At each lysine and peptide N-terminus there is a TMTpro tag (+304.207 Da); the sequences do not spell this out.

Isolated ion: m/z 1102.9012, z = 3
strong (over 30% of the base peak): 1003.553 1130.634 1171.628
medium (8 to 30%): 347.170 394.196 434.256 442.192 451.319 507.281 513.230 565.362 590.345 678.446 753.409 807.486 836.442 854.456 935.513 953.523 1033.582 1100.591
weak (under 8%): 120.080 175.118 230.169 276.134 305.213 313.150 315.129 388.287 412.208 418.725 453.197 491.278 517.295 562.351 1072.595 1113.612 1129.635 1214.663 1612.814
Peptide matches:
- EGVYTVFAPTNEAFQAM(ox)PPEELNK, 99%
Modifications: oxidation on M17; Chemical formula: C137[13C]14H230N30[15N]4O46S; Monoisotopic mass: 3305.6775 Da; Share of listed intensity explained: 78%; Bond coverage: 15 of 23; Protein's organism: Mus musculus; Order not fixed by the main ion series: P9-E12, A13-M17, P19-E20
Ion assignments: Imm-F 120.080; int(FQ) 276.134; intact tag 305.213; int(PTN) 313.150; int(NEA) 315.129; int(AFQ) 347.170; b1 434.256; int(PTNE) 442.192; y1 451.319; int(PPEE) 453.197; b2 491.278; int(PTNEA) 513.230; y6++ 517.295; a3 562.351; y2 565.362; b3 590.345; y3 678.446; b4 753.409; y4 807.486; b5-H2O 836.442; b5 854.456; b6-H2O 935.513; b6 953.523; y6 1033.582; a7 1072.595; b7 1100.591; y7-NH3 1113.612; y7 1130.634; b8 1171.628; b12 1612.814

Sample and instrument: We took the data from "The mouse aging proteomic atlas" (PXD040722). The analysed material came from Mus musculus. Sample details: strain: C57BL/6J; genotype: wild type; mixed in run: ages 6, 15, 24 and 30 months. Proteolysis was carried out with trypsin. Note that the instrument was Orbitrap Fusion Lumos.